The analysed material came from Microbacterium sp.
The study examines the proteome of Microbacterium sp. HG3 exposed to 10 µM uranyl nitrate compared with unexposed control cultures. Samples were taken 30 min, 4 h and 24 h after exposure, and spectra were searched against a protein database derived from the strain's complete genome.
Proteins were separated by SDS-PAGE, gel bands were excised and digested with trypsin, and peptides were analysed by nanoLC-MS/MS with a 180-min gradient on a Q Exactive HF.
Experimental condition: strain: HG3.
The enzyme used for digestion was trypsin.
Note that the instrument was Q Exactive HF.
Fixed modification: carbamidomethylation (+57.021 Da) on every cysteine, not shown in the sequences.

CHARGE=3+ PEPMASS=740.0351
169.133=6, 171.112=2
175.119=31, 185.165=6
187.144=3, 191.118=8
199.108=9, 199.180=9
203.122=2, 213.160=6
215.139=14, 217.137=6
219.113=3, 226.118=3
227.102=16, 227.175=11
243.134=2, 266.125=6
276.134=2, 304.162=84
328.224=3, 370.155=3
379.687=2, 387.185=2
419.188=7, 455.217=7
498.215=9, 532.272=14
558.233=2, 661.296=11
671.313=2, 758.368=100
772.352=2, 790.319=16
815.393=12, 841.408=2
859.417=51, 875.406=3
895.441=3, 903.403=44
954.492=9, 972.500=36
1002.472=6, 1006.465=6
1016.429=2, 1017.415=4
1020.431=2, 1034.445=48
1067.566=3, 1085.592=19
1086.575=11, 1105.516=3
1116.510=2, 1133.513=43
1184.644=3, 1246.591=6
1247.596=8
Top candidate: MTHQYELMVILTPEIDER (99%)
Precursor mass error: +1.1 ppm | Bonds covered: 13 of 17 | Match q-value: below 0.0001 | Source protein: 30S ribosomal protein S6 (rpsF, A0ACD4B662) | Residues: 1-18
Assigned peaks: 171.112 -> internal TP-28; 175.119 -> y1; 185.165 -> internal VI-28; 187.144 -> internal LT-28; 199.108 -> internal TP; 199.180 -> internal IL-28; 213.160 -> internal VI; 215.139 -> internal LT; 227.102 -> internal PE; 227.175 -> internal IL; 243.134 -> internal EL; 266.125 -> internal HQ; 304.162 -> y2; 328.224 -> internal ILT; 370.155 -> b3; 379.687 -> y6^2+; 419.188 -> y3; 455.217 -> internal PEID; 498.215 -> b4; 532.272 -> y4; 558.233 -> internal HQYE; 758.368 -> y6; 790.319 -> b6; 841.408 -> y7-18; 859.417 -> y7; 875.406 -> a7; 903.403 -> b7; 954.492 -> y8-18; 972.500 -> y8; 1016.429 -> b8-18; 1017.415 -> b8-17; 1034.445 -> b8; 1067.566 -> y9-18; 1085.592 -> y9; 1105.516 -> a9; 1133.513 -> b9; 1184.644 -> y10; 1246.591 -> b10; 1247.596 -> b10 M+1